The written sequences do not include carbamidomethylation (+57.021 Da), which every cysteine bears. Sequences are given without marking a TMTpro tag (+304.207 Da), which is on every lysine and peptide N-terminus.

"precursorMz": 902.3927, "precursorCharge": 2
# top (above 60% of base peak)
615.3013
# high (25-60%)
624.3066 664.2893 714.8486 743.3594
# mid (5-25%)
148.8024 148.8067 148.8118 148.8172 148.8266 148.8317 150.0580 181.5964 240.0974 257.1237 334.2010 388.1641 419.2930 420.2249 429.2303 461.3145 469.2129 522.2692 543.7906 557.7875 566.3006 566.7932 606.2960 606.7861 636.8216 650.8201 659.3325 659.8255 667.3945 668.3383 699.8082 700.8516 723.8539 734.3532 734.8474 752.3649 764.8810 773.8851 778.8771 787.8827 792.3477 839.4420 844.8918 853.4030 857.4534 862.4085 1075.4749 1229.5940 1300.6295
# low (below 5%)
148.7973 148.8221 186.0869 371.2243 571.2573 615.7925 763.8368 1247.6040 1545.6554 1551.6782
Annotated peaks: 150.0580 (y1 +M); 461.3145 (b1 +R); 571.2573 (b7++); 664.2893 (b9++ +AD); 699.8082 (b10++ +A); 763.8368 (b11++ +Q); 792.3477 (b12++ +G); 388.1641 (y4-H2O); 667.3945 (b3-H3PO4); 839.4420 (b5-H3PO4); 522.2692 (b7-H3PO4++); 557.7875 (b8-H3PO4++); 1229.5940 (b9-H3PO4); 615.3013 (b9-H3PO4++); 1300.6295 (b10-H3PO4); 650.8201 (b10-H3PO4++); 714.8486 (b11-H3PO4++); 743.3594 (b12-H3PO4++); 778.8771 (b13-H3PO4++); 853.4030 (precursor-H3PO4++); 186.0869 (QG internal); 257.1237 (AQG internal)
Candidates:
  RHS[Phospho]GDFGADAQGAM (prob. 99%)
Modified residues: phosphorylation on S3
Formula: C65[13C]7H112N21[15N]2O27PS
Theoretical neutral mass: 1802.7732 Da
Error: -1.3 ppm
Intensity explained: 49%
Cleavages seen: 7 of 13
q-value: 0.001
Protein match: Myoglobin (Mb, P04247)
Location: 119-132
Protein's organism: Mus musculus
Neutral mass: 1802.771 Da
Residues the ladder does not order: H2-G7, A8-D9

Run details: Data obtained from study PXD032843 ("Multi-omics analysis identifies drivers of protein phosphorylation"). Species: Mus musculus. The study asks which genetic factors drive protein phosphorylation across genetically diverse mice. Heart, kidney and liver from one male and one female mouse of each of 58 Collaborative Cross strains were profiled for proteins, phosphopeptides and transcripts. Phosphorylation QTL were mapped and mediation analysis identified kinases and other regulators. Each run is a TMT multiplex of many mice. Recorded for this sample: strain: Collaborative Cross strains (mixed in multiplex); material: heart; treatment: fasted 6 hours; extract: Fe-NTA phosphopeptide enrichment; multiplexed samples: male and female mice of 58 Collaborative Cross strains plus pooled reference. Digestion: trypsin. Which fragmentation method? HCD.